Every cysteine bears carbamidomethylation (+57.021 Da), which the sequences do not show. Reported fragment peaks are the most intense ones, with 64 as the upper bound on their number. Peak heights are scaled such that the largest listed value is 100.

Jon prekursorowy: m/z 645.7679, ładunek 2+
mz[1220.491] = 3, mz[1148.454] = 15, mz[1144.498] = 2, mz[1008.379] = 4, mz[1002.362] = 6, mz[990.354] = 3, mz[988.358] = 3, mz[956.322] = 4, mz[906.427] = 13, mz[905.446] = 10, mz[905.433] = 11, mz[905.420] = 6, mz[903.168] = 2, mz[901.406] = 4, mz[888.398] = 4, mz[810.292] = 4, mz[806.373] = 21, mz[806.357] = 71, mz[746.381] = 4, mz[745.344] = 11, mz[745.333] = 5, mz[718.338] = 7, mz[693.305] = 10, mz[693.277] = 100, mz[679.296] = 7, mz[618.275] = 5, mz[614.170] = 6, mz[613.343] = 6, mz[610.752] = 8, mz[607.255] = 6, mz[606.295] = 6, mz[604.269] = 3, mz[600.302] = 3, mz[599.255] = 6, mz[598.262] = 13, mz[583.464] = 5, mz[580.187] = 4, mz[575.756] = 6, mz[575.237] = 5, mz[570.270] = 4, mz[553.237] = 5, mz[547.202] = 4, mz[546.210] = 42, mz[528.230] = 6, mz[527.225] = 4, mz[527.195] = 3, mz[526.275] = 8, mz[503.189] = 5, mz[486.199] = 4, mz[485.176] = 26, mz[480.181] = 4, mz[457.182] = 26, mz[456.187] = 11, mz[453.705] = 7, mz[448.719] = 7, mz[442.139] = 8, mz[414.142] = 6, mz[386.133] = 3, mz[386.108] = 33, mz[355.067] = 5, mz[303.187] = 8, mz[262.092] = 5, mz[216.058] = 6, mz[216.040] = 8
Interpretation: AAY(+79.97)VLFY(+79.97)QR
Posterior probability: 99%
Theoretical neutral mass: 1289.5247 Da
Error: -2.7 ppm
Backbone bonds with an ion: 6 of 8
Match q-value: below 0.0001
Neutral mass: 1289.521 Da
Marked peaks:
Y(ph) immonium	216.04
b3	386.11
internal AY(+79.97)V	414.14
internal Y(+79.97)VL	456.19
a4	457.18
b4	485.18
internal AY(+79.97)VL	527.23
y3	546.21
a5	570.27
b5	598.26
y4	693.28
b6	745.33
y5	806.36
y6-NH3	888.40
y6	905.43
b7	988.36
y7	1148.45

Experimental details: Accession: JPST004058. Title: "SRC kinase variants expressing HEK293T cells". Species sampled: Homo sapiens. Lysate digested with EasyPep Mini kit; phosphopeptides enriched with High-Select TiO2 kit; LC-MS/MS. Experimental condition: strain: HEK293T; material: cell lysate; extract: TiO2 phosphopeptide enrichment. Enzyme: trypsin.